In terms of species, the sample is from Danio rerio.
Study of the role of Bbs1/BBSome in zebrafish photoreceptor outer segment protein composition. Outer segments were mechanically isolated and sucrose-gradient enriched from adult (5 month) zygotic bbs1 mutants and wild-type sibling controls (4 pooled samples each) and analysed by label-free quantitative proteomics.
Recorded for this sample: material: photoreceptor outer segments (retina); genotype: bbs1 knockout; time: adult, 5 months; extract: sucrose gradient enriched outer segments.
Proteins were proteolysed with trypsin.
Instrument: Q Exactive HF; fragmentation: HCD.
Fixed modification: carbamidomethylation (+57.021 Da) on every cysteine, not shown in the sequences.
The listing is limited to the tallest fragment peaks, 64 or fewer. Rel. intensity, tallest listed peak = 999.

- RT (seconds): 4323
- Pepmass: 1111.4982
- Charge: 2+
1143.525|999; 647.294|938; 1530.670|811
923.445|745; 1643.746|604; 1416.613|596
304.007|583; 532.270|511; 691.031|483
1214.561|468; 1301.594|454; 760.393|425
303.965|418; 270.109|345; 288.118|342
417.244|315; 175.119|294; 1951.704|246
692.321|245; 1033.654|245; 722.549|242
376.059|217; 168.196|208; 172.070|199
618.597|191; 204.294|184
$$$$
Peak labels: 175.119 -> y1, 417.244 -> y3, 532.270 -> y4, 647.294 -> y5, 923.445 -> y7, 1143.525 -> y9, 1214.561 -> y10, 1301.594 -> y11, 1416.613 -> y12, 1530.670 -> y13, 1643.746 -> y14, 288.118 -> b3, 692.321 -> b6, 270.109 -> b3-H2O
Matches: {"ASEYQLNDSAGYYLN[Deamidated]DLER": "99%"}
Monoisotopic mass: 2220.9811 Da
Explained intensity: 68%
Order taken from the database: A1-E3, Y4-Q5, G11-Y12, Y13-L14, L17-E18